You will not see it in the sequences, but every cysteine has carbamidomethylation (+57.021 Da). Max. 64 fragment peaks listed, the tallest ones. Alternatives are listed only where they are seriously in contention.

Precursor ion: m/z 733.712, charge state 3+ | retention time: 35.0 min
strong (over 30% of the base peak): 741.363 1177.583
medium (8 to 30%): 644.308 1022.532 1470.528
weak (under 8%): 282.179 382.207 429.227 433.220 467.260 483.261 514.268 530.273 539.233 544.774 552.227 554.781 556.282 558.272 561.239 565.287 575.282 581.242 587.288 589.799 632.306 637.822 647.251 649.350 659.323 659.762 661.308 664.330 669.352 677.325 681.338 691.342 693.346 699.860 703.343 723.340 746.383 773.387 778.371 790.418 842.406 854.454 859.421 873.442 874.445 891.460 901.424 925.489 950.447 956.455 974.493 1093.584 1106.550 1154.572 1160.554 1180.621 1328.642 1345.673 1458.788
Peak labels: y4 433.22, y5 530.27, y6 587.29, y7 644.31, y8 741.36, y9 854.45, y10 925.49, y11 1022.53, y12 1093.58, b6 514.27, b7 677.33, b8 790.42, b9 891.46, b11 1106.55, b12 1177.58, b14 1345.67, y8-18 723.34, b5-18 382.21, b7-18 659.32, b8-17 773.39, b9-18 873.44, b9-17 874.45, b10-18 974.49, b12-17 1160.55, b14-17 1328.64
Match: VGATANYITTNAPALPGGPSGNR (99%)
Mods: none
Chemical formula: C94H151N29O32
Calculated mass: 2198.1080 Da
Intensity explained: 75%
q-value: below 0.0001
Source protein: TonB-linked outer membrane protein, SusC/RagA family (SAMN05444388_11434, A0A1M5UKU0)
Taxon: Flavobacterium johnsoniae
Observed mass: 2198.114 Da
Residues the ladder does not order: V1-N6, T10-N11, S20-R23

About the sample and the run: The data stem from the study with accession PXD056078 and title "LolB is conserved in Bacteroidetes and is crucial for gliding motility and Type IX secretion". The sample was obtained from Flavobacterium johnsoniae. The digest was prepared with trypsin. Analysis was carried out on timsTOF Pro.